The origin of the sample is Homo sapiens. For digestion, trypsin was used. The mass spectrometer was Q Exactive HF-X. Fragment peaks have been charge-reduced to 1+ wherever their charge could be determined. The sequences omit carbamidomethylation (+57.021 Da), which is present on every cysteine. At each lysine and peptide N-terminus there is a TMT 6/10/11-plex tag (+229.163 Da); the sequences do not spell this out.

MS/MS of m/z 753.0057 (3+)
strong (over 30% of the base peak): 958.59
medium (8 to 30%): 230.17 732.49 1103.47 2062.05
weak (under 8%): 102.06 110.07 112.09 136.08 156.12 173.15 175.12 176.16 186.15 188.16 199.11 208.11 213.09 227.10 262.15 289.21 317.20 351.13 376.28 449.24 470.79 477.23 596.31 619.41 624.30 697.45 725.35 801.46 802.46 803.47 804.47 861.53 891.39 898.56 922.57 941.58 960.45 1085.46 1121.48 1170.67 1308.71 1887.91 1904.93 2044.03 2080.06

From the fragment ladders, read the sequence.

The precursor m/z of 753.0057 at charge 3+ translates to a neutral mass of 2255.995 Da.

y ions in order from the C-terminus, measured from water plus a proton (19.018):
y1 175.12: +156.10 = R
y2 262.15: +87.03 = S
y3 619.41: +357.26 = K(+229.16)
y4 732.49: +113.08 = L/I
y5 861.53: +129.04 = E
y6 958.59: +97.06 = P
y8 1170.67: +212.08 = a gap (could be D + P, in either order)
End of the y ladder to MH+: 1086.33 = a gap that this step does not resolve

b series read N-terminus first; origin at a proton (1.007):
b1 317.20: +316.19 = S with the terminal +229.16
b2 477.23: +160.03 = C(+57.02)
b3 624.30: +147.07 = F

Between the cleavages of b 624.30 and y 1170.67, by the precursor mass: 463.04 = a gap that this step does not resolve

Combined: SCF[463.04 Da][212.08 Da]PELKSR. These steps give only the mass of each gap. L = Leu or Ile.

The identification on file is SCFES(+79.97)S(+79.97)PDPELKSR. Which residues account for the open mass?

463.04: ES(+79.97)S(+79.97), 463.039 by calculation
212.08: PD, 212.080 by calculation
Peptide mass: 2255.994 Da (calculated).

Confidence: confident, 99%
Peak identities: 102.06 imm(E), 112.09 imm(R-NH3), 175.12 y1+, 199.11 int(PE-CO), 213.09 int(PD), 227.10 int(PE), 230.17 cleaved tag, 262.15 y2+, 289.21 a1+, 317.20 b1+, 449.24 a2+, 470.79 y6-H2O++, 477.23 b2+, 596.31 a3+, 619.41 y3+, 624.30 b3+, 697.45 int(PELK), 732.49 y4+, 861.53 y5+, 958.59 y6+, 1170.67 y8+